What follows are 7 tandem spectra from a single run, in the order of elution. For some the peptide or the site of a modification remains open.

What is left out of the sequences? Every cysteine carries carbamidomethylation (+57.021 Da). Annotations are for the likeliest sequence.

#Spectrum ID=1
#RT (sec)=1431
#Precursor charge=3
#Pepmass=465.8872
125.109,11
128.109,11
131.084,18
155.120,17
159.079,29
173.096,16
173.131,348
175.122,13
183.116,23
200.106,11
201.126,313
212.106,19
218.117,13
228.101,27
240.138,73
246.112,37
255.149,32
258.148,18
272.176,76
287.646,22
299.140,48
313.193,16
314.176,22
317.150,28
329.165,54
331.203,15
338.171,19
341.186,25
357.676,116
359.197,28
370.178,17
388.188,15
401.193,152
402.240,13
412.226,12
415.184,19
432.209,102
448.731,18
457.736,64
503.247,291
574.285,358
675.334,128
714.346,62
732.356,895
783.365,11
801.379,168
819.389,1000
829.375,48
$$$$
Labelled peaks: y5++ (287.65); y3-H2O+ (341.19); y3+ (359.20); y5+ (574.29)
Interpretation: YGQQGSGSGQSPSR
Estimated confidence: uncertain
Precursor neutral mass: 1394.640 Da

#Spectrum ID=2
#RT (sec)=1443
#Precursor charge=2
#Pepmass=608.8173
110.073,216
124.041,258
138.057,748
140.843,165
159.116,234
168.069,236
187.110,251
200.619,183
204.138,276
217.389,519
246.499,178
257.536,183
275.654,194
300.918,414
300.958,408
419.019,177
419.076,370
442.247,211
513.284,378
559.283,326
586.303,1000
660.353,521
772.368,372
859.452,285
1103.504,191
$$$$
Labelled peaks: imm(H) (110.07); a2+ (159.12); b2+ (187.11); y2+ (204.14); y4+ (442.25); y5+ (513.28); y11++ (559.28); y6+ (660.35); y8+ (859.45)
Interpretation: VSGNAQFATHGK
Estimated confidence: secure
Molecular formula: C52H81N17O17 | Calculated monoisotopic mass: 1215.5996 Da | Matched intensity: 33% | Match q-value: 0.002 | Precursor neutral mass: 1215.620 Da | Stretches of unproven order: G3-N4, A5-Q6, T9-H10, G11-K12

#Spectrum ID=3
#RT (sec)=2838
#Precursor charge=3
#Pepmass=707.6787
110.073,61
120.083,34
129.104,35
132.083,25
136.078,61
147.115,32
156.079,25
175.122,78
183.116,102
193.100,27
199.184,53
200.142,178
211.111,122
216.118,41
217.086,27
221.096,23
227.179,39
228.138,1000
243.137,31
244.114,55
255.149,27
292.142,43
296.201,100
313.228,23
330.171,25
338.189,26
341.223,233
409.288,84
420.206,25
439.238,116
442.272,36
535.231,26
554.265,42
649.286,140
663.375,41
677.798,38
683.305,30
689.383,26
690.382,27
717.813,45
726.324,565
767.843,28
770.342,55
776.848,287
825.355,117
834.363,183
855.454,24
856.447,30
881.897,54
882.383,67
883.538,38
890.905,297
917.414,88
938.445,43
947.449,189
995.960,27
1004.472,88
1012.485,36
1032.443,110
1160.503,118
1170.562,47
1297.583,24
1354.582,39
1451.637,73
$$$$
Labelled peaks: imm(H) (110.07); imm(F) (120.08); imm(Y) (136.08); y1+ (175.12); internal IL-CO (199.18); a2+ (200.14); b2-NH3+ (211.11); internal DT (217.09); internal IL (227.18); b2+ (228.14); a3+ (313.23); internal LDT (330.17); y2+ (338.19); b3+ (341.22); internal PGHQ (420.21); y3+ (439.24); internal PGHQD (535.23); y4+ (554.27); y10++ (649.29); y11++ (677.80); y5+ (683.31); y12-NH3++ (717.81); y12++ (726.32); y13-H2O++ (767.84); y6+ (770.34); y13++ (776.85); y14-H2O++ (825.36); y14++ (834.36); y15-H2O++ (881.90); y15++ (890.91); y7+ (917.41); y16-H2O++ (938.45); y16++ (947.45); y17-NH3++ (995.96); y17++ (1004.47); y8+ (1032.44); y9+ (1160.50); y11+ (1354.58); y12+ (1451.64)
Interpretation: INILDTPGHQDFSEDTYR
Estimated confidence: secure
Molecular formula: C92H137N25O33 | Calculated monoisotopic mass: 2119.9811 Da | Matched intensity: 82% | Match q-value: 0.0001 | Precursor neutral mass: 2120.014 Da | Stretches of unproven order: none

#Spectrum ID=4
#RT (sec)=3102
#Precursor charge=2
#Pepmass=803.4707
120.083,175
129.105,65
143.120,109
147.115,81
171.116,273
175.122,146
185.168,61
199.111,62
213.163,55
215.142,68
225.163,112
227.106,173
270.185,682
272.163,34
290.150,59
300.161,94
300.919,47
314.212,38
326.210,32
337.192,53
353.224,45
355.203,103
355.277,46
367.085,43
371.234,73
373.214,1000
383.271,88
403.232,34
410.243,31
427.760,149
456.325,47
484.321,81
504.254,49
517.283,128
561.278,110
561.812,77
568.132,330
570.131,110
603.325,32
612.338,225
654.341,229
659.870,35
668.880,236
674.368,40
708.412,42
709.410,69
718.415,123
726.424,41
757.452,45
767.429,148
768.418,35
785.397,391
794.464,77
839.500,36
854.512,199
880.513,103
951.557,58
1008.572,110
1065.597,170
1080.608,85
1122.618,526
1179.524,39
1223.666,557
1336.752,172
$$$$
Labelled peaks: a2+ (143.12); b2+ (171.12); y1+ (175.12); internal IV-CO (185.17); internal IV (213.16); internal LT (215.14); b3+ (270.19); internal LTG (272.16); y2+ (290.15); internal VLT (314.21); a4+ (355.28); internal VLTG (371.23); b4+ (383.27); y3+ (403.23); a5+ (456.33); b5+ (484.32); y4+ (517.28); y11++ (561.81); y12++ (612.34); y5+ (654.34); y13-H2O++ (659.87); y13++ (668.88); b9-H2O+ (708.41); y14-H2O++ (709.41); y14++ (718.42); b9+ (726.42); y6+ (767.43); p-H2O++ (794.46); y7+ (880.51); y8+ (951.56); y9+ (1008.57); y10+ (1065.60); y11+ (1122.62); y12+ (1223.67); y13+ (1336.75)
Interpretation: GIVLTGGGALLHNIDR
Estimated confidence: secure
Molecular formula: C70H120N22O21 | Calculated monoisotopic mass: 1604.8998 Da | Matched intensity: 57% | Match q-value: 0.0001 | Precursor neutral mass: 1604.927 Da | Stretches of unproven order: G1-I2

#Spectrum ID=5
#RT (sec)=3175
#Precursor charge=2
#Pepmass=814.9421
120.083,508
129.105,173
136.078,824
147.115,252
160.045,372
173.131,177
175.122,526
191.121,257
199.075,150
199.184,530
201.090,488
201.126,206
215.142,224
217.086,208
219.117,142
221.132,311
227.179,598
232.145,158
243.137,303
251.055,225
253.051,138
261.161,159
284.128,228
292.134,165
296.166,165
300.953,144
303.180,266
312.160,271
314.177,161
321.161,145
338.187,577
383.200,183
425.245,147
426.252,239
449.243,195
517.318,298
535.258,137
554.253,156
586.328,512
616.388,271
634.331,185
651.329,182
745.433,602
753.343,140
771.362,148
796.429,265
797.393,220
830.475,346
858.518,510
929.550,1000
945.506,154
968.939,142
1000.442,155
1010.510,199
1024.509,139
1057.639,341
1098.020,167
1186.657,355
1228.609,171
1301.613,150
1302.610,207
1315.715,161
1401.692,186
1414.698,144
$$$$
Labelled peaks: y1+ (175.12); b2+ (201.09); y2+ (232.15); b3-H2O+ (296.17); y3+ (303.18); b3+ (314.18); y5+ (517.32); b5-H2O+ (554.25); y6+ (616.39); y7+ (745.43); b7-H2O+ (753.34); b7+ (771.36); y8+ (858.52); y9+ (929.55); y11+ (1186.66); y12+ (1315.72)
Interpretation: EALEEQAIEVTIAGR
Estimated confidence: secure
Molecular formula: C69H117N19O26 | Calculated monoisotopic mass: 1627.8417 Da | Matched intensity: 31% | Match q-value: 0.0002 | Precursor neutral mass: 1627.870 Da | Stretches of unproven order: E1-A2, E5-Q6, T11-I12

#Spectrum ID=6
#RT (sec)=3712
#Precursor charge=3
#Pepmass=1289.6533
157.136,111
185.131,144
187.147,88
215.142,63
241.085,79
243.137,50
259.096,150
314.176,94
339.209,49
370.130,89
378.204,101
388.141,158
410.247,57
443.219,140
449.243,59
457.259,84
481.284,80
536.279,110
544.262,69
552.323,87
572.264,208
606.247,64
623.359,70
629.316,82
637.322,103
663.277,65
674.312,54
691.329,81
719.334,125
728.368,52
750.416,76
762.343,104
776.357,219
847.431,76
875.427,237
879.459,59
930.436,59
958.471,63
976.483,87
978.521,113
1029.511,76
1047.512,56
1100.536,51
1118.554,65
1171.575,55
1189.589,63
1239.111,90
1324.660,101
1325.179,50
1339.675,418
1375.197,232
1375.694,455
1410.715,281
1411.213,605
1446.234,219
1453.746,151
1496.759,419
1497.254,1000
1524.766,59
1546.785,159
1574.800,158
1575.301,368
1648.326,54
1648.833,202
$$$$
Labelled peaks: a2+ (157.14); b2+ (185.13); internal LT-CO (187.15); internal LT (215.14); internal EE-H2O (241.09); internal IE (243.14); internal EE (259.10); b3+ (314.18); internal AAPV (339.21); internal EEE-H2O (370.13); y4+ (378.20); internal EEE (388.14); internal PVAAA (410.25); b4+ (443.22); y5+ (449.24); internal PVAAAA (481.28); y6+ (536.28); b5+ (572.26); y7+ (637.32); b6+ (719.33); y8+ (750.42); b7+ (776.36); a8+ (847.43); b8+ (875.43); y9+ (879.46); b9-H2O+ (958.47); b9+ (976.48); y10+ (978.52); b10-H2O+ (1029.51); b10+ (1047.51); b11-H2O+ (1100.54); b11+ (1118.55); b12-H2O+ (1171.58); b12+ (1189.59); y28++ (1339.68); y29++ (1375.20); y29++ isotope (1375.69); y30++ (1410.72); y30++ isotope (1411.21); y31++ (1446.23); y32++ (1496.76); y32++ isotope (1497.25); y34++ (1574.80); y34++ isotope (1575.30); y35++ (1648.33); y35++ isotope (1648.83)
Interpretation: AIEEEFGVTAAAPVAAAAAGAAAEEKTEFDVELTSAGSSK
Estimated confidence: probable
Molecular formula: C167H264N42O63 | Calculated monoisotopic mass: 3865.8745 Da | Matched intensity: 84% | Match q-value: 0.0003 | Precursor neutral mass: 3865.938 Da | Stretches of unproven order: A1-I2, P13-D30, G37-K40

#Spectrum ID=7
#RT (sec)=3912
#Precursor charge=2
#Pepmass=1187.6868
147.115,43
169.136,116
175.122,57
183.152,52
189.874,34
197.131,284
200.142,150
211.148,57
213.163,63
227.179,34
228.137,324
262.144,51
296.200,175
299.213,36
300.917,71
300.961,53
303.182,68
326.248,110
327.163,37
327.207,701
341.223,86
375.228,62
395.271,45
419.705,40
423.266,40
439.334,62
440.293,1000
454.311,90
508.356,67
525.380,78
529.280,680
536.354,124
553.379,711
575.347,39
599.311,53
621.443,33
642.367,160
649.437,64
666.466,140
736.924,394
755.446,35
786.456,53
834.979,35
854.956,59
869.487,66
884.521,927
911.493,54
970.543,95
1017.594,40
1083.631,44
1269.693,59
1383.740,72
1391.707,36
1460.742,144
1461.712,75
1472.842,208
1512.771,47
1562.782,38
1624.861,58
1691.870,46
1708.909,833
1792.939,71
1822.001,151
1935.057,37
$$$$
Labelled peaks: internal PV-CO (169.14); y1+ (175.12); internal LP-CO (183.15); internal PV (197.13); a2+ (200.14); internal LP (211.15); internal IV (213.16); internal II (227.18); b2+ (228.14); a3+ (299.21); y2+ (303.18); internal IVI (326.25); b3+ (327.21); internal NLL (341.22); b4-NH3+ (423.27); internal IVII (439.33); b4+ (440.29); a5+ (525.38); y4+ (529.28); b5-NH3+ (536.35); b5+ (553.38); y5+ (642.37); b6-NH3+ (649.44); b6+ (666.47); y6+ (755.45); y15++ (854.96); y7+ (869.49); y16++ (911.49); y8+ (970.54); y9+ (1083.63); y11+ (1269.69); y12+ (1383.74); y13+ (1512.77); y15-NH3+ (1691.87); y15+ (1708.91); y16+ (1822.00); y17+ (1935.06)
Interpretation: NIVIILPVENGEITNLLPEQR
Estimated confidence: secure
Molecular formula: C106H180N28O33 | Calculated monoisotopic mass: 2373.3268 Da | Matched intensity: 70% | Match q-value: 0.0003 | Precursor neutral mass: 2373.359 Da | Stretches of unproven order: N1-I2, P7-V8, G11-E12, P18-E19

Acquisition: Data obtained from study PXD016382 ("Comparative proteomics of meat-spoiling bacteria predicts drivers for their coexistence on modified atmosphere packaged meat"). Sample conditions: material: bacterial cells; medium: meat simulation medium; time: exponential growth phase. The digestion used trypsin. Instrument: Q Exactive HF-X (fragmentation by HCD).